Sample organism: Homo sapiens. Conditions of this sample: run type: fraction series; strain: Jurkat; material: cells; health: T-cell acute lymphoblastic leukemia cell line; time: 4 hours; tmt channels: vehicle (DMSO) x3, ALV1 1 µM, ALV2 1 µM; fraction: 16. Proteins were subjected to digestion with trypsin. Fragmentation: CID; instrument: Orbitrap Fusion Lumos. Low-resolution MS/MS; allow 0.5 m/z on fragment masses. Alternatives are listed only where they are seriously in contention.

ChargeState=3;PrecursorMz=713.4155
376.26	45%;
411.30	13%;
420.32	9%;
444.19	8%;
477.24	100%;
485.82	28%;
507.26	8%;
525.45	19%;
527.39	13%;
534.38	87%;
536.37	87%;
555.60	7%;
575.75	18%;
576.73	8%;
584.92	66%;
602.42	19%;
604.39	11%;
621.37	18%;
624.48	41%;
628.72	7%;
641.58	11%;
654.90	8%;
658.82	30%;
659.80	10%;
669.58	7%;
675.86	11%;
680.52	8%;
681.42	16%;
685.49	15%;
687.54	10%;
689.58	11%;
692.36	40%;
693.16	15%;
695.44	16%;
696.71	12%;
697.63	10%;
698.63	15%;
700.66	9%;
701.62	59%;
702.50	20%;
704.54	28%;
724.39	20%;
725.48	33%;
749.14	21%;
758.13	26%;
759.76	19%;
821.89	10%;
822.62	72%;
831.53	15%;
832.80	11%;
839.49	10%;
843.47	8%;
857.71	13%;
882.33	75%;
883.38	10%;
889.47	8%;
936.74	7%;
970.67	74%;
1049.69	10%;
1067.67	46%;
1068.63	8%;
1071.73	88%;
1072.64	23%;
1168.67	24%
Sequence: [+229.1629]-VIINSTITPNMTFTK[+229.1629]
Posterior probability: 99%
Modified residues: a TMT 6/10/11-plex tag on the N-terminus and a TMT 6/10/11-plex tag on K15
Precursor mass error: +1.1 ppm
Matched intensity: 67%
Explained peaks: 376.26 = y1, 477.24 = y2, 624.48 = y3, 725.48 = y4, 1067.67 = y7, 534.38 = y7²⁺, 641.58 = y9²⁺, 692.36 = y10²⁺, 555.60 = b3, 669.58 = b4, 857.71 = b6, 1071.73 = b8, 536.37 = b8²⁺, 758.13 = b12²⁺, 831.53 = b13²⁺, 882.33 = b14²⁺, 698.63 = b11-H2O²⁺, 749.14 = b12-H2O²⁺, 822.62 = b13-H2O²⁺, 485.82 = b7²⁺ or y6²⁺, 527.39 = b8-H2O²⁺ or a3, 584.92 = y8²⁺ or b9²⁺, 839.49 = y5-NH3 or b6-H2O, 970.67 = b7 or y6, 1168.67 = y8 or b9, 1068.63 = y7+i, 1072.64 = b8+i